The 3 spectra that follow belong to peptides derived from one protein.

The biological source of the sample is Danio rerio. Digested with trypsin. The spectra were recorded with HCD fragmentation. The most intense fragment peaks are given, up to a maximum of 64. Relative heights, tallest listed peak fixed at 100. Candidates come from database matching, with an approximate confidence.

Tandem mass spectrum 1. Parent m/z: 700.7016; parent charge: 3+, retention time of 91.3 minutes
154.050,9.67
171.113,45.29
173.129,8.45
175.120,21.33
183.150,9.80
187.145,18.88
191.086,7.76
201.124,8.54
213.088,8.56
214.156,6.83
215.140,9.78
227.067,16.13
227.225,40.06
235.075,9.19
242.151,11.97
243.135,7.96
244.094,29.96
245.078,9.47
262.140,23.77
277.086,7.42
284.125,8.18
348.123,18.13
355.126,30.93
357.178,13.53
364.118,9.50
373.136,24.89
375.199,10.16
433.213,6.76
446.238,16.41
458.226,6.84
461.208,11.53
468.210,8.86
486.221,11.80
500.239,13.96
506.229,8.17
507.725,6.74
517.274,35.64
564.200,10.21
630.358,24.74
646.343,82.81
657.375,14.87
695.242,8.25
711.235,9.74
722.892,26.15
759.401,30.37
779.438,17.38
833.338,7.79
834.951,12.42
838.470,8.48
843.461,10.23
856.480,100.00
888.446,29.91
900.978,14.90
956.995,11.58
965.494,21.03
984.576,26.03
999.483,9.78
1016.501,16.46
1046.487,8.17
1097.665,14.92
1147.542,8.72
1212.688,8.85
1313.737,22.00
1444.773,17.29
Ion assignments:
ion	m/z
y8	856.48
y6	646.34
b2	171.11
int EDQ-H2O	355.13
int DQ	244.09
y13++	722.89
y9	984.58
int EDQ	373.14
y2	262.14
y12	1313.74
y17++	965.49
int MTD	348.12
y14++	779.44
y13	1444.77
int ED-H2O	227.07
y10	1097.67
y16++	900.98
y12++	657.38
int PSSID	500.24
int DQL	357.18
y15-NH3++	834.95
int QL	242.15
int IEDQ	486.22
int LMTD	461.21
y15++	843.46
int IE-CO	215.14
int ED	245.08
y11	1212.69
int SI	201.12
y8-H2O	838.47
int SI-CO	173.13
int IE	243.14
int QL-CO	214.16
Candidate peptides:
1. GIEDQLMTDIKPIPSSIDK | almost certain, 99%

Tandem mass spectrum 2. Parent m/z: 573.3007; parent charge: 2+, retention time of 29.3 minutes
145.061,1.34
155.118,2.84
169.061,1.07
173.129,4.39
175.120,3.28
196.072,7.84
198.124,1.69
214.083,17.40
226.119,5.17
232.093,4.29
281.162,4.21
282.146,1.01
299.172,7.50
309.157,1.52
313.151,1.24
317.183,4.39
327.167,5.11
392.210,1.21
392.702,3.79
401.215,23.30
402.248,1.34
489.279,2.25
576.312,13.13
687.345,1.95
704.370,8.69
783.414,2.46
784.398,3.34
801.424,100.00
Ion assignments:
ion	m/z
y8	801.42
y8++	401.22
b3-H2O	214.08
y6	576.31
y7	704.37
int PQ	226.12
b4-H2O	327.17
b3	232.09
y8-NH3++	392.70
y8-NH3	784.40
y1	175.12
y8-H2O	783.41
y5	489.28
y7-NH3	687.35
int PQ-CO	198.12
y4	402.25
b2	145.06
int PQS	313.15
y8-H2O++	392.21
Candidate peptides:
1. GSSIPQSSGGIR | almost certain, 99%

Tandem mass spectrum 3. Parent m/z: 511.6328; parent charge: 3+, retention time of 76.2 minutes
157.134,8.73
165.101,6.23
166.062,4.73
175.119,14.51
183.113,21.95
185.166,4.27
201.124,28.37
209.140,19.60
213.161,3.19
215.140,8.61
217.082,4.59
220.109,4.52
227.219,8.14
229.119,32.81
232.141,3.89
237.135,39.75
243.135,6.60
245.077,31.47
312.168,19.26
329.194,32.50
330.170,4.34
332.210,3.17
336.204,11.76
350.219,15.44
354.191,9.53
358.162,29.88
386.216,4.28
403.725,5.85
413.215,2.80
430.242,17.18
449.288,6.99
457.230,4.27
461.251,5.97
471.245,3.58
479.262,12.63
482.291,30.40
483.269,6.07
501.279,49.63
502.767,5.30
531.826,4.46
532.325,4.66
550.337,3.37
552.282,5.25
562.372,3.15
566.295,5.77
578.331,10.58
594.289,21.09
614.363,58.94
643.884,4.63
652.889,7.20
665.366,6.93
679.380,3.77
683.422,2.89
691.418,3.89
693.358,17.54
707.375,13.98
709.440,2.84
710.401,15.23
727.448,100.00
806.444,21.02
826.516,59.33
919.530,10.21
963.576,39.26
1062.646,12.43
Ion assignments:
ion	m/z
y7	727.45
y8	826.52
y6	614.36
y5	501.28
int VH	237.14
y9	963.58
b2	229.12
y3	329.19
int DE	245.08
y9++	482.29
b3	358.16
a2	201.12
b7	806.44
int VH-CO	209.14
y3-NH3	312.17
y4	430.24
int IVH	350.22
y13++	710.40
y1	175.12
b6	707.38
int EIVH	479.26
y10	1062.65
int VHV	336.20
b8	919.53
b6++	354.19
int EI-CO	215.14
y12++	652.89
int IVHV	449.29
int EI	243.14
y3++	165.10
y5-H2O	483.27
b7++	403.73
y10++ isotope	532.33
y12-H2O++	643.88
int DE-CO	217.08
y10++	531.83
a3	330.17
int IV-CO	185.17
int DEIV	457.23
y2	232.14
a6	679.38
b4	471.25
int IV	213.16
y7-H2O	709.44
y4-NH3	413.22
Candidate peptides:
1. LDEIVHVIIATPGR | almost certain, 99%

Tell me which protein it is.
RNA helicase (ddx61, E7F1G8).

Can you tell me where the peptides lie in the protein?
GSSIPQSSGGIR (48-59), LDEIVHVIIATPGR (204-217), GIEDQLMTDIKPIPSSIDK (440-458).

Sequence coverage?
45 of its 483 residues (9%).